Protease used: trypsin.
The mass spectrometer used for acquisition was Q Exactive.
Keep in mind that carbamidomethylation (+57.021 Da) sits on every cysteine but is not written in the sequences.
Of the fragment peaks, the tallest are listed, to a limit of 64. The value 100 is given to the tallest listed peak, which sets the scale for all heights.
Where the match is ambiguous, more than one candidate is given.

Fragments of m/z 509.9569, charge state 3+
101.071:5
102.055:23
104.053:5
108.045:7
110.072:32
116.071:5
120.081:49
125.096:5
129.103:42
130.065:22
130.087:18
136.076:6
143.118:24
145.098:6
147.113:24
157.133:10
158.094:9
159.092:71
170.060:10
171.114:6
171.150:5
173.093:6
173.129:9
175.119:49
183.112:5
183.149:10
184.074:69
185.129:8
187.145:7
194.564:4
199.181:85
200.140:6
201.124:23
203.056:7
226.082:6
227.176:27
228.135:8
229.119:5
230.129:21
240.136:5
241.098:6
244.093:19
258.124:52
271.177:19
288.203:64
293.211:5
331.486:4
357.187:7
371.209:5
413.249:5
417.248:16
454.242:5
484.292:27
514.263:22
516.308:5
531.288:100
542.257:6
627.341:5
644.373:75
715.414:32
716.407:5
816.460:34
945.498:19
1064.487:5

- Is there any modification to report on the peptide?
  None to report.

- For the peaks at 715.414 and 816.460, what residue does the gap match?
  Taking the difference yields 101.046, in agreement with threonine (T), residue mass 101.048.

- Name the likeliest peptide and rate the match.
  1) LIWAVETALNELR (very high)

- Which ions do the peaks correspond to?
  175.119 y1, 288.203 y2, 417.248 y3, 531.288 y4, 644.373 y5, 715.414 y6, 816.460 y7, 945.498 y8, 227.176 b2, 413.249 b3, 484.292 b4, 158.094 y1-NH3, 271.177 y2-NH3, 514.263 y4-NH3, 627.341 y5-NH3, 199.181 a2, 143.118 internal-AV-CO, 145.098 internal-TA-CO, 157.133 internal-AL-CO, 171.114 internal-AV, 173.093 internal-TA, 185.129 internal-AL, 200.140 internal-LN-CO, 201.124 internal-VE-CO, 226.082 internal-NE-H2O, 228.135 internal-LN, 229.119 internal-VE, 230.129 internal-WA-CO, 244.093 internal-NE, 258.124 internal-WA, 371.209 internal-IWA, 102.055 imm E, 159.092 imm W

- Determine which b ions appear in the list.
  b2, b3 and b4.

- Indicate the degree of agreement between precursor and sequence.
  The m/z calculates to 509.9558, so the error is +2.1 ppm.